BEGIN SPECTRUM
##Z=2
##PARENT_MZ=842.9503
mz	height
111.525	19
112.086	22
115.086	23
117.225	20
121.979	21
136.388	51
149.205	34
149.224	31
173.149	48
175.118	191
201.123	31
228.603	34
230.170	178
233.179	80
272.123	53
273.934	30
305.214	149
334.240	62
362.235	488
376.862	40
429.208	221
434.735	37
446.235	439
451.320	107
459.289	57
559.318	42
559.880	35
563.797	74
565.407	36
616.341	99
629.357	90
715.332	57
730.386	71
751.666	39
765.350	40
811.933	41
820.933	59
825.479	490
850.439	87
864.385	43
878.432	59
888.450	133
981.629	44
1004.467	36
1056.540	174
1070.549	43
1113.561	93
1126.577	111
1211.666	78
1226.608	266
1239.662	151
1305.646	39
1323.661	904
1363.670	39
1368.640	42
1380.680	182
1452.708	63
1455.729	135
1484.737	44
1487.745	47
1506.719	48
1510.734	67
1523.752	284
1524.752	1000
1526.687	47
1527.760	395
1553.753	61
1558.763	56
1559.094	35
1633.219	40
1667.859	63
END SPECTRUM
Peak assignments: 175.118: y1, 446.235: y4, 559.318: y5, 616.341: y6, 730.386: y7, 888.450: y9, 1056.540: y11, 1113.561: y12, 1226.608: y13, 1323.661: y14, 362.235: b1, 459.289: b2, 629.357: b4, 1126.577: b10, 1239.662: b11, 429.208: y4-NH3, 1305.646: y14-H2O, 334.240: a1, 1211.666: a11, 272.123: internal P[+15.9949]GT, 112.086: R-NH3 immonium, 305.214: intact tag
Candidate sequences:
  [+304.2071]-GPP[+15.9949]GPAGTNGIP[+15.9949]GTR | 0.75
Observed mass: 1683.886 Da

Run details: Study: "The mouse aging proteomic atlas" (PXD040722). Origin (species): Mus musculus. The proteins underwent trypsin digestion. The measurements were made on Orbitrap Fusion Lumos.